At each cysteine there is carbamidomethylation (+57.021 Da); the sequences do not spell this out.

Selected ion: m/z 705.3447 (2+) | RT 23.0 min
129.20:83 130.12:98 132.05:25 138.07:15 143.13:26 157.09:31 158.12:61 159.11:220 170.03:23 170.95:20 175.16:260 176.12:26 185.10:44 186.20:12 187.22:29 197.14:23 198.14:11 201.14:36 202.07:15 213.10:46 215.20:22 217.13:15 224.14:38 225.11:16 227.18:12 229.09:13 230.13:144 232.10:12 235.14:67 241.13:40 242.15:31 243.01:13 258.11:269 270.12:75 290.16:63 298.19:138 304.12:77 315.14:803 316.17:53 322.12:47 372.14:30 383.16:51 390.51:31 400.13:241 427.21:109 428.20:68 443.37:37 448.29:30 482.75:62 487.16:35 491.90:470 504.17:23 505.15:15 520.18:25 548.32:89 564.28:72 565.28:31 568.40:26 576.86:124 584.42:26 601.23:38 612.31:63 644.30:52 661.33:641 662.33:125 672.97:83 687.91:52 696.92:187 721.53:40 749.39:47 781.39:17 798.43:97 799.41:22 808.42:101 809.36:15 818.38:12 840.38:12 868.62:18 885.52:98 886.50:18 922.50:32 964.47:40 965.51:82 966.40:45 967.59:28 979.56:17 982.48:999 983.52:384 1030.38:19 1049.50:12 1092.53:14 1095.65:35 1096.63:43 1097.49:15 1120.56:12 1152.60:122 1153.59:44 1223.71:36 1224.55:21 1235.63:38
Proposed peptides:
* WAGLPSHPHHDR [99%]
Modifications: none
Molecular formula: C63H88N22O16
Theoretical neutral mass: 1408.6749 Da
Backbone bonds with an ion: 11 of 11
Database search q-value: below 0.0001
Protein match: O-acetylhomoserine/O-acetylserine sulfhydrylase (MSMEI_0232, I7FCS7)
Location: 319-330
Organism: Mycolicibacterium smegmatis
Neutral mass: 1408.675 Da
Peak labels: 175.16 y1; 290.16 y2; 427.21 y3; 564.28 y4; 661.33 y5; 798.43 y6; 885.52 y7; 443.37 y7 2+; 982.48 y8; 491.90 y8 2+; 1095.65 y9; 548.32 y9 2+; 1152.60 y10; 576.86 y10 2+; 1223.71 y11; 258.11 b2; 315.14 b3; 612.31 b6; 749.39 b7; 1120.56 b10; 1235.63 b11; 157.09 y1-H2O; 158.12 y1-NH3; 644.30 y5-NH3; 964.47 y8-H2O; 230.13 a2; 400.13 y6 2+ or a4; 965.51 b9-H2O or y8-NH3; 565.28 y4 isotope; 662.33 y5 isotope; 799.41 y6 isotope; 886.50 y7 isotope; 1153.59 y10 isotope; 1224.55 y11 isotope

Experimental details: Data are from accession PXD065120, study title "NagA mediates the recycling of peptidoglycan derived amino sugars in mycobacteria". The sample was taken from Mycolicibacterium smegmatis. The protease used was trypsin. What were the spectra measured on? Orbitrap Fusion. Low-resolution MS/MS; allow 0.5 m/z on fragment masses.